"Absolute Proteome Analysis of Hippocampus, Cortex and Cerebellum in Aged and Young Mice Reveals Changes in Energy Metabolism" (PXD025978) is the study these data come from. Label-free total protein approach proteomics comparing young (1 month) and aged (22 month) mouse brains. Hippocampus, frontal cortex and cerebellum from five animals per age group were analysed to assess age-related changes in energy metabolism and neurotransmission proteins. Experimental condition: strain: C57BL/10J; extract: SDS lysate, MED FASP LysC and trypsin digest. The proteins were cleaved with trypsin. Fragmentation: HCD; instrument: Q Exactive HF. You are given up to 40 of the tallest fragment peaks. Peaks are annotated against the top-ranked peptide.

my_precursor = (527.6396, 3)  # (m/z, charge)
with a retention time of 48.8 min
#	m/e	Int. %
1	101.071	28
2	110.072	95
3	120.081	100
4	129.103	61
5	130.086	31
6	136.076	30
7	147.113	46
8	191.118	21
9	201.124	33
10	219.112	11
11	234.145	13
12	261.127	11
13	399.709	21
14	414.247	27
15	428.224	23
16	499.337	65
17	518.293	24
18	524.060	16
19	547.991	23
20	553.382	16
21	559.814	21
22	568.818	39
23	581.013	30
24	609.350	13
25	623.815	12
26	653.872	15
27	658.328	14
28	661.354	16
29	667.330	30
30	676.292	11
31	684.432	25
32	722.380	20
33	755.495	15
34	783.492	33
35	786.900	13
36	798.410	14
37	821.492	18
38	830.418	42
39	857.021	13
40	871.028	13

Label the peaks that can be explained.
110.072 (imm(H)) | 129.103 (y1-18) | 147.113 (y1) | 568.818 (b10^2+) | 783.492 (b7) | 130.086 (y1-17) | 101.071 (imm(Q)) | 518.293 (b9^2+) | 559.814 (b10-18^2+) | 399.709 (y7^2+) | 553.382 (b5) | 661.354 (y6) | 653.872 (b12^2+) | 755.495 (a7) | 798.410 (y7) | 609.350 (b11-18^2+)

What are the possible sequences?
LRAVLMVHDTVAQK
Estimated confidence: 0.99

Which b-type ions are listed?
b5, b7, b9, b10 and b12.

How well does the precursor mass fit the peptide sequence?
From the calculated m/z, 527.6362, an error of +6.4 ppm follows.